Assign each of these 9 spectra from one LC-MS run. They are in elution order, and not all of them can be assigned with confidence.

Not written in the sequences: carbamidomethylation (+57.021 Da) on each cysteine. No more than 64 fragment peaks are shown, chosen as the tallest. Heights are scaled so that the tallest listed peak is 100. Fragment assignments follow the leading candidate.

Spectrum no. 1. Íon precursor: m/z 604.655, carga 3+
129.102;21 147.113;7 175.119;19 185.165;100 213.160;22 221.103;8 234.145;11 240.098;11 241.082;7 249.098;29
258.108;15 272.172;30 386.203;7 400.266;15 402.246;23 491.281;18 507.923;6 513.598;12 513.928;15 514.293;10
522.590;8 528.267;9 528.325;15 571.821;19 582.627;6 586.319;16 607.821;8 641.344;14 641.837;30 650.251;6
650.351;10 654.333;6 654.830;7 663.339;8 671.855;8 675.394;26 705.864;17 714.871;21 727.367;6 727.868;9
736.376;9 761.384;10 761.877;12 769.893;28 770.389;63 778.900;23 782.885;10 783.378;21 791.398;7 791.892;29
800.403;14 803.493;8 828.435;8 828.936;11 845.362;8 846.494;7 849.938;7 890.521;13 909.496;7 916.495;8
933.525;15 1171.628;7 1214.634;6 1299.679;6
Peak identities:
129.102,a1+
175.119,y1+
240.098,int(QE-H2O)
258.108,int(QE)
272.172,y2+
400.266,y3+
402.246,y6++
514.293,y8++
528.325,y4+
586.319,y10++
641.344,y11-H2O++
641.837,y11-NH3++
650.351,y11++
675.394,y5+
705.864,y12-H2O++
714.871,y12++
769.893,y13-H2O++
770.389,y13-NH3++
778.900,y13++
803.493,y6+
828.435,y14++
828.936,y14++ M+1
890.521,y7+
1171.628,y10+
First choice: [Carbamyl]-LVQEQGSHSKFQKPR
Estimated confidence: 0.99
Monoisotopic mass: 1810.9438 Da | Observed mass: 1810.943 Da

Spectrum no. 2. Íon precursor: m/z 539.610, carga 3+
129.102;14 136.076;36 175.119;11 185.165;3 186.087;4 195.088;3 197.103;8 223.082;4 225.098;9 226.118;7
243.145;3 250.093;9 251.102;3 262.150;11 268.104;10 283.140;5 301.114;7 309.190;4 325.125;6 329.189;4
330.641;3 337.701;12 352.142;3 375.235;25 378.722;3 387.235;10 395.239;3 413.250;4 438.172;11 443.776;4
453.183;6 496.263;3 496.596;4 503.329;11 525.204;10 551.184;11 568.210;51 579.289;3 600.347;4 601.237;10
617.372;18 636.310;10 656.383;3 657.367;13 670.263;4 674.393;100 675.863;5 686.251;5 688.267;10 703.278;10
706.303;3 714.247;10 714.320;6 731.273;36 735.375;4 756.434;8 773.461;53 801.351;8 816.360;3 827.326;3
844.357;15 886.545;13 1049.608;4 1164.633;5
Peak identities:
136.076,imm Y
175.119,y1+
186.087,int(GQ)
195.088,int(HG)
243.145,int(NK)
250.093,b2-H2O+
262.150,y2+
268.104,b2+
301.114,int(GQD)
309.190,y5++
325.125,b3+
329.189,y6-NH3++
337.701,y6++
375.235,y3+
378.722,y7-NH3++
387.235,y7++
413.250,int(GNKL)
438.172,int(HGQD)
443.776,y8++
453.183,b4+
496.263,y13+++
496.596,y13+++ M+1
503.329,y4+
551.184,b5-NH3+
568.210,b5+
600.347,y5-NH3+
617.372,y5+
656.383,y6-H2O+
657.367,y6-NH3+
674.393,y6+
703.278,a6+
714.247,b6-NH3+
731.273,b6+
735.375,y13-NH3++
756.434,y7-NH3+
773.461,y7+
816.360,a7+
827.326,b7-NH3+
844.357,b7+
886.545,y8+
1049.608,y9+
1164.633,y10+
First choice: [Carbamyl]-SHGQDYLVGNKLSR
Estimated confidence: 0.99
Monoisotopic mass: 1615.8067 Da | Observed mass: 1615.808 Da

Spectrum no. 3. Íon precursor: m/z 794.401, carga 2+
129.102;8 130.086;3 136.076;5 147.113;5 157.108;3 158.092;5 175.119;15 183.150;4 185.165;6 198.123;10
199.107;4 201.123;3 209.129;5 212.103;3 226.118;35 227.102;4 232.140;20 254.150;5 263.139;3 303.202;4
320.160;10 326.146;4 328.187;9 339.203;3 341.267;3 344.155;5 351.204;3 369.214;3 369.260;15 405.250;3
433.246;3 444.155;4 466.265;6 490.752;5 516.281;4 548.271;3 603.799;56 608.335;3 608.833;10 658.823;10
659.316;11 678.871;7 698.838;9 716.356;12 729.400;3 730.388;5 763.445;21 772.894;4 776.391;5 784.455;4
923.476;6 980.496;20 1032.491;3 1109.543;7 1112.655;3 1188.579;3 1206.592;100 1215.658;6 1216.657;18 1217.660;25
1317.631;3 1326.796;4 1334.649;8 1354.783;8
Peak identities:
129.102,a1+
136.076,imm Y
157.108,y1-H2O+
158.092,y1-NH3+
175.119,y1+
198.123,int(PQ-CO)
199.107,int(PE-CO)
226.118,int(PQ)
227.102,int(PE)
254.150,b2+
405.250,int(KLY)
444.155,int(PEGC)
490.752,y8++
603.799,y10++
658.823,y11-H2O++
659.316,y11-NH3++
698.838,b12-NH3++
716.356,y12++
763.445,y6+
923.476,y7+
980.496,y8+
1109.543,y9+
1188.579,y10-H2O+
1206.592,y10+
1317.631,y11-NH3+
1334.649,y11+
First choice: [Carbamyl]-LPQPEGCPSKLYR
Estimated confidence: 0.99
Monoisotopic mass: 1586.7875 Da | Observed mass: 1586.787 Da

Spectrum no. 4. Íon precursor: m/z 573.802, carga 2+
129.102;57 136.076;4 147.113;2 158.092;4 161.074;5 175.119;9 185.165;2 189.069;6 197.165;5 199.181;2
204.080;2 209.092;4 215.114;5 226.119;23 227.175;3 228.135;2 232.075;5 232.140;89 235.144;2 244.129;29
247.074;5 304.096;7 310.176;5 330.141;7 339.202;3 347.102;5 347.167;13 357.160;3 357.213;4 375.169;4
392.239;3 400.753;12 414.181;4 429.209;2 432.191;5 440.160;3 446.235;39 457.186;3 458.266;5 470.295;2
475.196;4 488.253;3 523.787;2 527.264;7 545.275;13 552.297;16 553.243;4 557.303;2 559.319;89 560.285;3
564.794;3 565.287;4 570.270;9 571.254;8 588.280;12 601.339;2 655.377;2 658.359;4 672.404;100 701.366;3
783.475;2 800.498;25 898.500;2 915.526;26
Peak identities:
158.092,y1-NH3+
175.119,y1+
199.181,int(LI-CO)
204.080,a2+
215.114,y2-NH3+
227.175,int(LI)
232.075,b2+
232.140,y2+
244.129,int(DK)
247.074,int(MD)
330.141,y3-NH3+
347.102,b3+
347.167,y3+
357.213,int(DKL)
375.169,int(MDK)
392.239,y7-NH3++
400.753,y7++
429.209,y4-NH3+
446.235,y4+
457.186,b4-H2O+
458.266,y8++
470.295,int(DKLI)
475.196,b4+
488.253,int(MDKL)
523.787,y9++
559.319,y5+
560.285,a5+
564.794,precursor-H2O++
565.287,precursor-NH3++
570.270,b5-H2O+
571.254,b5-NH3+
588.280,b5+
655.377,y6-NH3+
672.404,y6+
701.366,b6+
783.475,y7-NH3+
800.498,y7+
898.500,y8-NH3+
915.526,y8+
First choice: [Carbamyl]-GMDKLIVDGR
Estimated confidence: 0.99
Monoisotopic mass: 1145.5863 Da | Observed mass: 1145.589 Da

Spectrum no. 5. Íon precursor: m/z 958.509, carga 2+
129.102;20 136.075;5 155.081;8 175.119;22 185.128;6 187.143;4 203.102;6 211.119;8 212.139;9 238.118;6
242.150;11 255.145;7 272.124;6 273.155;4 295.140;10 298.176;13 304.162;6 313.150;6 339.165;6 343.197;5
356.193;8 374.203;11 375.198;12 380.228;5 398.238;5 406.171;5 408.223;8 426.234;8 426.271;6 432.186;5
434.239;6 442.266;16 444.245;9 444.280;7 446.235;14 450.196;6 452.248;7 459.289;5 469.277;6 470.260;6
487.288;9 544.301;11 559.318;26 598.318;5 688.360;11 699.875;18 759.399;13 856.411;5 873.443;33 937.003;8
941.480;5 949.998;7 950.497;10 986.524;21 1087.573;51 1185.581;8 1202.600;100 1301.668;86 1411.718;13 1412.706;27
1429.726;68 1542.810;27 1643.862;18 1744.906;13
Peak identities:
175.119,y1+
185.128,int(LA)
203.102,int(TT)
242.150,int(LQ)
255.145,b2-H2O+
272.124,int(AAE)
273.155,b2+
304.162,y2+
343.197,int(TLQ)
356.193,b3-H2O+
374.203,b3+
375.198,y3+
442.266,int(TLQV)
444.245,int(TTLQ)
446.235,y4+
459.289,a4+
469.277,b4-H2O+
470.260,b4-NH3+
487.288,b4+
559.318,y5+
598.318,b5-NH3+
688.360,y6+
759.399,y7+
856.411,y8-NH3+
873.443,y8+
949.998,precursor-NH3++
950.497,precursor-NH3++ M+1
986.524,y9+
1087.573,y10+
1185.581,y11-NH3+
1202.600,y11+
1301.668,y12+
1411.718,y13-H2O+
1412.706,y13-NH3+
1429.726,y13+
1542.810,y14+
1643.862,y15+
1744.906,y16+
First choice: [Carbamyl]-KTTLQVDTLNAELAAER
Estimated confidence: 0.99
Monoisotopic mass: 1915.0011 Da | Observed mass: 1915.003 Da

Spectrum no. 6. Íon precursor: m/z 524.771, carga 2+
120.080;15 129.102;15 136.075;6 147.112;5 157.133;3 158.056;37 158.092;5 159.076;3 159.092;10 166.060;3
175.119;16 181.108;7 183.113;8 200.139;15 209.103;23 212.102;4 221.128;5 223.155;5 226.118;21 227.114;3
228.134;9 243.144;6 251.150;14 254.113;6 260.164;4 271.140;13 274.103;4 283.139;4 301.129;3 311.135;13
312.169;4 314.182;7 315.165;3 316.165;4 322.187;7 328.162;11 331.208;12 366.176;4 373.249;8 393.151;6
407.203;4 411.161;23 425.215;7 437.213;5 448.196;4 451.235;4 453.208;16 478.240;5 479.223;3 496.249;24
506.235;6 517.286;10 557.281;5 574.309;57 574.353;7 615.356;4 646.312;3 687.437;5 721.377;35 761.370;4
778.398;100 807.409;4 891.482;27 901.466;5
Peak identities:
120.080,imm F
158.056,b1+
158.092,y1-NH3+
159.092,imm W
175.119,y1+
243.144,a2+
254.113,b2-NH3+
271.140,b2+
301.129,int(GWG)
311.135,b3-NH3+
314.182,y3-NH3+
328.162,b3+
331.208,y3+
448.196,int(GFGW)
517.286,y4+
557.281,y5-NH3+
574.309,y5+
721.377,y6+
761.370,y7-NH3+
778.398,y7+
891.482,y8+
First choice: [Carbamyl]-NLGFGWGVR
Estimated confidence: 0.99
Monoisotopic mass: 1047.5250 Da | Observed mass: 1047.527 Da

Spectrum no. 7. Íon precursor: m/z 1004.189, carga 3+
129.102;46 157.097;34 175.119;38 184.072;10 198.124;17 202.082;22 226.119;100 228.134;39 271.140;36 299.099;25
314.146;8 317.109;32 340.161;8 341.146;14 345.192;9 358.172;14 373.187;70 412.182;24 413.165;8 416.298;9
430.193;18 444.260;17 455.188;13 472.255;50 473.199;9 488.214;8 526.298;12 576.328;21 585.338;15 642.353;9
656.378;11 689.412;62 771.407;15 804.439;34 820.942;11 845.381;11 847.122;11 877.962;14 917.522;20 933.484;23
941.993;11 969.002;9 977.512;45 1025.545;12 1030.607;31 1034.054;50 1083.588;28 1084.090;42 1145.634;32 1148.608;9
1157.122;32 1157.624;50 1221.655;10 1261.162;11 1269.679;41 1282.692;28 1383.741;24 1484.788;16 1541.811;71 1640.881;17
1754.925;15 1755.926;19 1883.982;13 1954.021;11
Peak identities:
129.102,a1+
157.097,b1+
175.119,y1+
184.072,int(NS-H2O)
198.124,int(PQ-CO)
202.082,int(NS)
226.119,int(PQ)
271.140,b2+
299.099,int(NSD-H2O)
314.146,int(AQN)
317.109,int(NSD)
340.161,b3-H2O+
341.146,b3-NH3+
358.172,b3+
373.187,int(PQF)
416.298,y3+
455.188,b4-H2O+
472.255,int(PQFV)
473.199,b4+
488.214,int(DPQF)
576.328,y4+
585.338,int(PQFVL)
656.378,int(PQFVLA)
689.412,y5+
771.407,y13++
804.439,y6+
820.942,y14++
845.381,b7+
877.962,y15++
917.522,y7+
933.484,y16-NH3++
941.993,y16++
969.002,y17-NH3++
977.512,y17++
1025.545,y18-NH3++
1030.607,y8+
1034.054,y18++
1083.588,y19++
1084.090,y19++ M+1
1145.634,y9+
1148.608,y20-NH3++
1157.122,y20++
1157.624,y20++ M+1
1261.162,y22-NH3++
1269.679,y22++
1282.692,y10+
1383.741,y11+
1484.788,y12+
1541.811,y13+
1640.881,y14+
1754.925,y15+
1755.926,y15+ M+1
1954.021,y17+
First choice: [Carbamyl]-LNSDPQFVLAQNVGTTHDLLDICLKR
Estimated confidence: 0.99
Monoisotopic mass: 3009.5342 Da | Observed mass: 3009.545 Da

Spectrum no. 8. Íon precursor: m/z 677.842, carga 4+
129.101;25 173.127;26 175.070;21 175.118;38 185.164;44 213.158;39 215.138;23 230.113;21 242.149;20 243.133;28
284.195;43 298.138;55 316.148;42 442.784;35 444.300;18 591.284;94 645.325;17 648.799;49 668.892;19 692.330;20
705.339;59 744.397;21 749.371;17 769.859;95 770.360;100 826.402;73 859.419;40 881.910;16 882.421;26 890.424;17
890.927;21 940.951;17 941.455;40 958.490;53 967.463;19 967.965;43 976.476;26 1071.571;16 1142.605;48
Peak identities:
175.070,a2+
175.118,y1+
215.138,int(LE-CO)
230.113,int(TQ)
242.149,int(IQ)
243.133,int(LE)
298.138,b3-H2O+
316.148,b3+
591.284,y10++
648.799,y11++
692.330,y6+
705.339,y12++
769.859,y13++
770.360,y13++ M+1
826.402,y14++
881.910,y15-NH3++
890.424,y15++
890.927,y15++ M+1
940.951,y16++
967.463,y17-H2O++
967.965,y17-NH3++
976.476,y17++
First choice: DSLIQSLATQLELDGFERGPFSER
Estimated confidence: 0.90
Monoisotopic mass: 2707.3453 Da | Observed mass: 2707.339 Da

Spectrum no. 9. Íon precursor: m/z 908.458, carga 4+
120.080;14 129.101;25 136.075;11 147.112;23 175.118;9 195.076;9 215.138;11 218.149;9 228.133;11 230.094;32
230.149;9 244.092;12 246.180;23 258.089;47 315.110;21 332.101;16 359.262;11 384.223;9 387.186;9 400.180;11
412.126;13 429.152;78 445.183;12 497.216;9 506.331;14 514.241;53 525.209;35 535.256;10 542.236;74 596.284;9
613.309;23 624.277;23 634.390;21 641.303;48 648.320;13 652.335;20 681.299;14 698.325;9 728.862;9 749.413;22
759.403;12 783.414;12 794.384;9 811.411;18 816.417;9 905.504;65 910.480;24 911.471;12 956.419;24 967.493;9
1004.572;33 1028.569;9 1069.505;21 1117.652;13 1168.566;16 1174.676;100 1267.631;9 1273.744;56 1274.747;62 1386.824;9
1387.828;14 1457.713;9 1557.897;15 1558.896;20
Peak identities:
120.080,imm F
129.101,y1-H2O+
147.112,y1+
218.149,y2+
535.256,b8++
613.309,a5+
624.277,b5-NH3+
641.303,b5+
648.320,y6+
816.417,y8-H2O+
956.419,b7+
1069.505,b8+
1168.566,b9+
1267.631,b10+
First choice: QLN[Deamidated]HFWEIVVQDGITLITKEEASGSSVTAEEAK
Estimated confidence: 0.80
Alternative assignments: Q[Deamidated]LNHFWEIVVQDGITLITKEEASGSSVTAEEAK - 0.10
The doubt is over which residue is modified.
Observed mass: 3629.803 Da

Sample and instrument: Source species: Homo sapiens. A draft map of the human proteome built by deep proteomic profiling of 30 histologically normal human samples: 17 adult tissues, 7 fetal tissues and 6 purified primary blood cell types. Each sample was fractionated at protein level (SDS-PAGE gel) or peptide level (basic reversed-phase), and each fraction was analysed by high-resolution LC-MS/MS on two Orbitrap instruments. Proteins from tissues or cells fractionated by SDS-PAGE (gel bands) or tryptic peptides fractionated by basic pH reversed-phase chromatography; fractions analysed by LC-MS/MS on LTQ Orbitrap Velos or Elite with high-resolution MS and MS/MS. Conditions of this sample: clinical group: histologically normal; time: fetal; material: testis; extract: basic reversed-phase peptide fractionation; method: basic reversed-phase fractionation, LTQ Orbitrap Elite; fraction: 19. Peptides were generated by digestion with trypsin. Ions fragmented via HCD.